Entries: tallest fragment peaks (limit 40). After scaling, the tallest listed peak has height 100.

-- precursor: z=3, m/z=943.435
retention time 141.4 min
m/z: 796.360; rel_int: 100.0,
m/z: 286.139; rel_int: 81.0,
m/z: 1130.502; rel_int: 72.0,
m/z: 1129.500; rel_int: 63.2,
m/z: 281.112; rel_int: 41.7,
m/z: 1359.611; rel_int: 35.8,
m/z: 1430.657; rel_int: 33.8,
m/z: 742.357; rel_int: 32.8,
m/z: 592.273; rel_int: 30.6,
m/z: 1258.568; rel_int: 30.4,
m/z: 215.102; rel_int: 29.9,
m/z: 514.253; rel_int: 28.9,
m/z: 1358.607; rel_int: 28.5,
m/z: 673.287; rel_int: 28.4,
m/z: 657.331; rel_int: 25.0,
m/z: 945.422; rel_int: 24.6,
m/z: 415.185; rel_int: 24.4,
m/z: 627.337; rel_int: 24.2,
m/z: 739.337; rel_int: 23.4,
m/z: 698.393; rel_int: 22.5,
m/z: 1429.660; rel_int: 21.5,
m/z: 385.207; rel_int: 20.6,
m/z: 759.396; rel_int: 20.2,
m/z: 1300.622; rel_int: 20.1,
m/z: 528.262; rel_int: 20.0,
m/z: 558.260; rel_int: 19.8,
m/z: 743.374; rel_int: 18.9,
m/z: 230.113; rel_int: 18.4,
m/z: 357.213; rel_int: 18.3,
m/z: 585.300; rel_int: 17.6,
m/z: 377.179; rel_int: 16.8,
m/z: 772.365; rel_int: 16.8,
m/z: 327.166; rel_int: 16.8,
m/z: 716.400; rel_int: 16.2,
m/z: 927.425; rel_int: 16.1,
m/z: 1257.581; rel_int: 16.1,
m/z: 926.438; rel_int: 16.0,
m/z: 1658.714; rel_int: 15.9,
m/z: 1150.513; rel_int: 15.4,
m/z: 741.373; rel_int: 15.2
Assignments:
b2 215.102
b3 286.139
a4 357.213
y3 377.179
b4 385.207
int. DAVE 415.185
b5 514.253
int. PSMLE 558.260
y5 592.273
b6 627.337
int. PSMLEV 657.331
y6 739.337
b7 742.357
y7 796.360
b9 926.438
y9 1129.500
y9 13C 1130.502
y10 1258.568
y11 1359.611
y12 1430.657
y14 1658.714
Hits:
* VDAVEIDPSMLEVATQ[Deamidated]WFGFSQSDR [uncertain]
* VDAVEIDPSMLEVATQWFGFSQSDR with an M+1 precursor [uncertain]
A deamidated peptide is hard to tell from a heavier isotope of the unmodified one.
Protein: eEF1A lysine and N-terminal methyltransferase (Mettl13, G3GZJ7) | Position in protein: 521-545 | Species: Cricetulus griseus

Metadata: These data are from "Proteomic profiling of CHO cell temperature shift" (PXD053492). Organism(s): Cricetulus griseus. Sample conditions: strain: CHO-K1 (monoclonal antibody producing); material: cells; medium: SFM-II; treatment: temperature shift to 31 °C. Digestion: trypsin. Which instrument and fragmentation? Orbitrap Eclipse and HCD.